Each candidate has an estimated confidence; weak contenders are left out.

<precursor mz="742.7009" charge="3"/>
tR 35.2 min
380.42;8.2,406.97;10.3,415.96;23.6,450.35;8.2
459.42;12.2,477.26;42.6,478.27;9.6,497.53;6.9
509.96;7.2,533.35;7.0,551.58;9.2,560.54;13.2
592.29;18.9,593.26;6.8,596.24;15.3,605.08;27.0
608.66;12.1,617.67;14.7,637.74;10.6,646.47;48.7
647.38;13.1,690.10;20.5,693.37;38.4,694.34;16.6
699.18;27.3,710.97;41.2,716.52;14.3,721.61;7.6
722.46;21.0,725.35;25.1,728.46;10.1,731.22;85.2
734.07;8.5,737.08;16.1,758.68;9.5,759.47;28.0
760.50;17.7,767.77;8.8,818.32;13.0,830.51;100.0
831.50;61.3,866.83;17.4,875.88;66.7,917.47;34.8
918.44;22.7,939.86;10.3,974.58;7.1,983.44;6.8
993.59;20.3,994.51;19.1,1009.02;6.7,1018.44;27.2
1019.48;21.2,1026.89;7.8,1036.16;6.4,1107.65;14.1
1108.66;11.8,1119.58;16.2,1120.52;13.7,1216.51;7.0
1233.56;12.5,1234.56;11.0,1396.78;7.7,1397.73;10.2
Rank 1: [+229.1629]-ESSLLAYNTTSHTDQSSR
Certainty: 0.99
Modifications: a TMT 6/10/11-plex tag on the N-terminus; Elemental formula: C89[13C]4H149N26[15N]O36; Calculated monoisotopic mass: 2225.0763 Da; Backbone bonds with an ion: 12 of 17; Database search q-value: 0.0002; Measured neutral mass: 2225.081 Da; Order not fixed by the main ion series: E1-S3, A6-Y7, Q15-S16
Fragment matches:
380.42;8.2 b5++,406.97;10.3 n/a,415.96;23.6 y7++ or b6++,450.35;8.2 n/a
459.42;12.2 y8++,477.26;42.6 y4,478.27;9.6 y4 isotope,497.53;6.9 b7++
509.96;7.2 y9++,533.35;7.0 b3,551.58;9.2 n/a,560.54;13.2 y10++
592.29;18.9 y5,593.26;6.8 y5 isotope,596.24;15.3 n/a,605.08;27.0 b9++
608.66;12.1 n/a,617.67;14.7 n/a,637.74;10.6 n/a,646.47;48.7 b4 or b10-H2O++
647.38;13.1 n/a,690.10;20.5 b11-H2O++ or y12-H2O++,693.37;38.4 y6,694.34;16.6 y6 isotope
699.18;27.3 b11++ or y12++,710.97;41.2 n/a,716.52;14.3 n/a,721.61;7.6 n/a
722.46;21.0 n/a,725.35;25.1 y13-H2O++,728.46;10.1 n/a,731.22;85.2 n/a
734.07;8.5 n/a,737.08;16.1 p-H2O+++,758.68;9.5 n/a,759.47;28.0 b5
760.50;17.7 b5 isotope,767.77;8.8 b12++,818.32;13.0 n/a,830.51;100.0 b6 or y7
831.50;61.3 n/a,866.83;17.4 n/a,875.88;66.7 b14++,917.47;34.8 y8
918.44;22.7 y8 isotope,939.86;10.3 n/a,974.58;7.1 n/a,983.44;6.8 b16++
993.59;20.3 b7,994.51;19.1 n/a,1009.02;6.7 n/a,1018.44;27.2 y9
1019.48;21.2 y9 isotope,1026.89;7.8 b17++,1036.16;6.4 n/a,1107.65;14.1 b8
1108.66;11.8 b8 isotope,1119.58;16.2 y10,1120.52;13.7 y10 isotope,1216.51;7.0 y11-NH3
1233.56;12.5 y11,1234.56;11.0 y11 isotope,1396.78;7.7 b11,1397.73;10.2 n/a

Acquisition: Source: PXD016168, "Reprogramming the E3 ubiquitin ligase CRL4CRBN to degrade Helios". Taxon: Homo sapiens. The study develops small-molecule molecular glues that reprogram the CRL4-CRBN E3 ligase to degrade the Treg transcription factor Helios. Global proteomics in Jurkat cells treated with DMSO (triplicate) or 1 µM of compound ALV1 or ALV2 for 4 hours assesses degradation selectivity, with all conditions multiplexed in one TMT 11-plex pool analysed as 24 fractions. The sample: run type: fraction series; strain: Jurkat; material: cells; health: T-cell acute lymphoblastic leukemia cell line; time: 4 hours; tmt channels: vehicle (DMSO) x3, ALV1 1 µM, ALV2 1 µM; fraction: 9. Proteolytic enzyme: trypsin. Measured on Orbitrap Fusion Lumos (CID). Expect fragment mass errors of up to 0.5 m/z.